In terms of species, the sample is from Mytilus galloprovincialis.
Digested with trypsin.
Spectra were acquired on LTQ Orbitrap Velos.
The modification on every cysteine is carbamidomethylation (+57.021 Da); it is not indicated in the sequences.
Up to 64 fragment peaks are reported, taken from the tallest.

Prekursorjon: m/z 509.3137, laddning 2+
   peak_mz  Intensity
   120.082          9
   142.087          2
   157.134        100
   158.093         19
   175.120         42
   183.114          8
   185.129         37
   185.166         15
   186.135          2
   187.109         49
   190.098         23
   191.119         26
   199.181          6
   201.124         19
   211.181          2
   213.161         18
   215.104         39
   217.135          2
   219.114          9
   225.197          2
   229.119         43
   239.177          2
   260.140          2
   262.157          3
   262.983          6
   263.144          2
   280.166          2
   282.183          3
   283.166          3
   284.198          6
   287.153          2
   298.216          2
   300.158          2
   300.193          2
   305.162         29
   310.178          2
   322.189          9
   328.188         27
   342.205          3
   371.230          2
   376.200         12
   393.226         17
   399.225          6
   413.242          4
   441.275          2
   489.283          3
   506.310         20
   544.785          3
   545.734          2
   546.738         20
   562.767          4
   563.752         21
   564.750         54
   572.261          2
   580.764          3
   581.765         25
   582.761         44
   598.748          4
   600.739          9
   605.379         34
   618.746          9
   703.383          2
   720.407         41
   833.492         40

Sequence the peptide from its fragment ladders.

Precursor record: m/z 509.3137 | charge 2+ | neutral mass 1016.613 Da.

y ladder, starting at 19.018 for water plus a proton, read from the C-terminus:
y1 175.120: +156.102 = R
y2 322.189: +147.069 = F
y3 393.226: +71.037 = A
y4 506.310: +113.084 = L/I
y5 605.379: +99.069 = V
y6 720.407: +115.028 = D
y7 833.492: +113.085 = L/I
From the last y ion to the whole peptide (MH+): 184.13 = a gap that could be A + L/I

b ions: N-terminus first, starting mass one proton (1.007):
b2 185.129: +184.122 = a gap that could be A + L/I
b3 298.216: +113.087 = L/I
b4 413.242: +115.026 = D

From these steps alone: {184.122}LDVLAFR. Leu and Ile weigh the same, so both are written L.

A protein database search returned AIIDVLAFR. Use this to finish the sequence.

AI accounts for the 184.122 gap (calc. 184.121).
Peptide mass: 1016.602 Da (calculated).

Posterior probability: 99%
Fragment matches: y1 +R 175.120 | y2 +F 322.189 | y3 +A 393.226 | y4 +L 506.310 | y5 +V 605.379 | y6 +D 720.407 | y7 +I 833.492 | b2 +AI 185.129 | b3 +I 298.216 | b4 +D 413.242 | y1-NH3 158.093 | y2-NH3 305.162 | y3-NH3 376.200 | y4-NH3 489.283 | y6-NH3 703.383 | a2 157.134 | internal-VL-CO 185.166 | internal-DV-CO 187.109 | internal-AF-CO 191.119 | internal-ID-CO 201.124 | internal-VL 213.161 | internal-DV 215.104 | internal-AF 219.114 | internal-ID 229.119 | internal-VLA 284.198 | internal-IDV 328.188 | internal-IID 342.205 | internal-DVLA 399.225 | internal-IIDV 441.275 | imm F 120.082